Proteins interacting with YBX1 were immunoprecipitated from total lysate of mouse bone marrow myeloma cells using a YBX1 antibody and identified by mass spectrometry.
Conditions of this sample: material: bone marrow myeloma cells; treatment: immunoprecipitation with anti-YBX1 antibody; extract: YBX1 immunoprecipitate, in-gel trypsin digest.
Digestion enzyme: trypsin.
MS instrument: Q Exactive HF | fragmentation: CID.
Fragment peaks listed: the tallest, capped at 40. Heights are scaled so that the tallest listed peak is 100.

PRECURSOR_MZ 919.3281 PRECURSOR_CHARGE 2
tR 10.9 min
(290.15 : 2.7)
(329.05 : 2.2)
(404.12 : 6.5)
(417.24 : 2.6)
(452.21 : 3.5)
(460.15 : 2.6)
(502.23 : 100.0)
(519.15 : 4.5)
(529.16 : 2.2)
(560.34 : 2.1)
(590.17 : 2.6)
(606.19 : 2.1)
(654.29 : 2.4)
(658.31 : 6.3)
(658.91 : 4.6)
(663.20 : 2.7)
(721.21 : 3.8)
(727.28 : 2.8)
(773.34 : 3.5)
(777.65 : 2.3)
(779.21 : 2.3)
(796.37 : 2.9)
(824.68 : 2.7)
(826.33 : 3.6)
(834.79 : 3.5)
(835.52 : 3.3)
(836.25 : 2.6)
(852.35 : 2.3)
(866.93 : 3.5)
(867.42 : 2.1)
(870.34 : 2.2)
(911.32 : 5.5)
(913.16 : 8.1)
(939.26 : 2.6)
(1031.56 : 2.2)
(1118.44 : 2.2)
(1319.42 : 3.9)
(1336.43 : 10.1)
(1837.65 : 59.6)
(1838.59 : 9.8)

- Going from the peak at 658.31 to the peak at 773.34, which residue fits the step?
  For a gap of 115.03, the match is aspartate (D), with residue mass 115.03.

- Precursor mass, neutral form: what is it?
  1836.642 Da, found by subtracting 1.00728 from the m/z and multiplying the difference by 2.

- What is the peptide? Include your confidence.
  GDAC(+57.02)DSDDDNDGVPDDR 0.99

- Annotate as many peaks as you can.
  502.23 = y4, 1837.65 = parent, 1336.43 = b13, 404.12 = b4, 658.31 = y6, 519.15 = b5, 1319.42 = b13-NH3, 721.21 = b7, 773.34 = y7, 290.15 = y2, 836.25 = b8, 870.34 = y8-NH3, 606.19 = b6

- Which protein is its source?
  Thrombospondin-2 (Thbs2, Q03350), residues 893 to 909.

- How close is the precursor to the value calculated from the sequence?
  The theoretical m/z is 919.3243, which gives an error of +4.1 ppm.